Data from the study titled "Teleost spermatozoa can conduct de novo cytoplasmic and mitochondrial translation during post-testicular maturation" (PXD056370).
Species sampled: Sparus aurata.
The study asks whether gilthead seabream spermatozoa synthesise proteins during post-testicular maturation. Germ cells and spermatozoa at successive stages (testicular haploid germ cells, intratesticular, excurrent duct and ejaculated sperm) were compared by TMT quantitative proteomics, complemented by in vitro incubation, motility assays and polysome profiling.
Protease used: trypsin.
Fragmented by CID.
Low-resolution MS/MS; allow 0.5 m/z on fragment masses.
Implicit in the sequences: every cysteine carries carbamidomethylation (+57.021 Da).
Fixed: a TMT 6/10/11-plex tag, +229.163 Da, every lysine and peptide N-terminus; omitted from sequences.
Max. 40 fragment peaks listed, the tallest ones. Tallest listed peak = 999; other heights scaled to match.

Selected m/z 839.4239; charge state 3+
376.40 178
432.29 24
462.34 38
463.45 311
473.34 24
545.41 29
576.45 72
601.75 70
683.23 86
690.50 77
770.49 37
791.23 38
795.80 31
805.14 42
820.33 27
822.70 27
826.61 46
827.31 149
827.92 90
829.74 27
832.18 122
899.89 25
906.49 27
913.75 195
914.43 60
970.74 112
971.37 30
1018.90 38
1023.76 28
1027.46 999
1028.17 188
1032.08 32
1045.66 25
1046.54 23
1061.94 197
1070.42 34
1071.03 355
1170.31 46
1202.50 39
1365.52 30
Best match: DTVENSQQAYQDAFNISK
Match confidence: highly likely
Molecular formula: C103[13C]8H172N26[15N]2O38
Calculated mass: 2515.2596 Da
Precursor error: -3.9 ppm
Bonds covered: 9 of 17
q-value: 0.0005
Protein's organism: Sparus aurata
Neutral mass: 2515.250 Da
Order not fixed by the main ion series: D1-V3, E4-A9, A13-F14
Matched peaks: 376.40 -> y1 | 463.45 -> y2 | 545.41 -> b3 | 683.23 -> b10 2+ | 690.50 -> y4 | 770.49 -> b5-H2O | 805.14 -> b12 2+ | 913.75 -> y14-NH3 2+ or b14 2+ | 970.74 -> b15 2+ | 1023.76 -> y7 | 1027.46 -> b16 2+ | 1061.94 -> b17-H2O 2+ | 1071.03 -> b17 2+ | 1202.50 -> b9 | 1365.52 -> b10